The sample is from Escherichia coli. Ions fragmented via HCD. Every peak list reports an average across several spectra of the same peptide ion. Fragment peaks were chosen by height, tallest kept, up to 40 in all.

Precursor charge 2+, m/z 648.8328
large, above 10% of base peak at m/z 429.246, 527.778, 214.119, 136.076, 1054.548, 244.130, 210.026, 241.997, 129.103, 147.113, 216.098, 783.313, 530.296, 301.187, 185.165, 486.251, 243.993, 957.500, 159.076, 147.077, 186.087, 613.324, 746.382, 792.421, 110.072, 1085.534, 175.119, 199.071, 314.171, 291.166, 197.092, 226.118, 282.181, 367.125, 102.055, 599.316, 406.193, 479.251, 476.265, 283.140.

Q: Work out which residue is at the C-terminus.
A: K, that is, lysine.

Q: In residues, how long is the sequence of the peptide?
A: Peptide length = 12 residues.

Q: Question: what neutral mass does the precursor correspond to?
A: Subtract 1.00728 from the m/z and multiply the result by 2: 1295.651 Da.

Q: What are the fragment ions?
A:
- 147.113: y_1
- 429.246: y_4
- 530.296: y_5
- 792.421: y_7
- 214.119: b_2
- 129.103: y_1-H2O
- 197.092: b_2-NH3
- 283.140: internal PNA
- 136.076: imm Y

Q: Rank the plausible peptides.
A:
1. VNAGYYVTPNAK (0.99)

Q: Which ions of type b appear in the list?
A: b2.